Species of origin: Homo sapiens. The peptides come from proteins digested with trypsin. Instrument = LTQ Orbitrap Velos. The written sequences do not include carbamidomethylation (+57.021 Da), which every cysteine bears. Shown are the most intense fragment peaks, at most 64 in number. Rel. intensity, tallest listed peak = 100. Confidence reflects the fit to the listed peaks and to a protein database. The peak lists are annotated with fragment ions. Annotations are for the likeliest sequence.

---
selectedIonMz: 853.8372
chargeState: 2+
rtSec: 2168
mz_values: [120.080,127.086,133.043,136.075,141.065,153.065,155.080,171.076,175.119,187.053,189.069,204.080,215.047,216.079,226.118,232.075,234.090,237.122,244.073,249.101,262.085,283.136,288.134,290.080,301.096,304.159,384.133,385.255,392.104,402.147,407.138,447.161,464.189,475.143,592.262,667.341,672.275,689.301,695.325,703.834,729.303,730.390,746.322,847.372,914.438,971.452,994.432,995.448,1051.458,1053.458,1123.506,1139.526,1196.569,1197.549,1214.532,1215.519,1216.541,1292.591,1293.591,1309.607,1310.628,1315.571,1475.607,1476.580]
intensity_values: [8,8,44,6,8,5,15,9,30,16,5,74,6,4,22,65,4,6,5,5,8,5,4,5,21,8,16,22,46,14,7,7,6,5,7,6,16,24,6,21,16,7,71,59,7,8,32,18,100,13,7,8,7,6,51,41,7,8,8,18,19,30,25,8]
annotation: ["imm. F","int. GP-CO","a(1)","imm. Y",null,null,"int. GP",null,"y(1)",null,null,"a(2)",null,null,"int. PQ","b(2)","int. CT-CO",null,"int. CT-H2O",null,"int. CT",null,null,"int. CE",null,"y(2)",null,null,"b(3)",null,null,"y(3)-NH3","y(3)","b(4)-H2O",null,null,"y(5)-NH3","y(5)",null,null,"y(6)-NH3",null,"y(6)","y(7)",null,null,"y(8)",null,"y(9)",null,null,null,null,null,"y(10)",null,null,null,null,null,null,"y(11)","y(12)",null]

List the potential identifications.
#1 CACTYGFTGPQCER - confident, 99%

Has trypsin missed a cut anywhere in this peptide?
None present.

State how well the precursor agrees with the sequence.
From the calculated m/z, 853.8396, an error of -2.8 ppm follows.